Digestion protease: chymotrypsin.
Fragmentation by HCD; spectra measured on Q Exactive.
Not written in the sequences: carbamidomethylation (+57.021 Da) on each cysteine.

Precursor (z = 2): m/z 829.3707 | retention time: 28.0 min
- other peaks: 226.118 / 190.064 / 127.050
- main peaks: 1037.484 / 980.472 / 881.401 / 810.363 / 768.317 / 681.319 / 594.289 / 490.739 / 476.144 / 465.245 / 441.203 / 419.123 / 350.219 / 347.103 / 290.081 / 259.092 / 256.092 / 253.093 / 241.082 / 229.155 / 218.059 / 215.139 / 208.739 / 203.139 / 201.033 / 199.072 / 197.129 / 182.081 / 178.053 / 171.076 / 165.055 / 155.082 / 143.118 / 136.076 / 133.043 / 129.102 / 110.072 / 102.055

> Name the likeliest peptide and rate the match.
LVHDESEAVGCEELA
Assignment confidence: very high
Competing matches: none found

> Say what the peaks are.
102.055 Imm-E | 110.072 Imm-H | 133.043 Imm-C(cam) | 203.139 y2 | 347.103 internal-GCE | 350.219 b3 | 419.123 internal-CEE | 441.203 b8(2+) | 465.245 b4 | 476.144 internal-GCEE | 490.739 b9(2+) | 594.289 b5 | 681.319 b6 | 810.363 b7 | 881.401 b8 | 980.472 b9 | 1037.484 b10

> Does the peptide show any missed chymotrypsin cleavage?
2 left uncut: after L1 and L14.

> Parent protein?
Calmodulin (A0A1I8HMP7), residues 90 to 104; it is shared, with other genes numbering 4.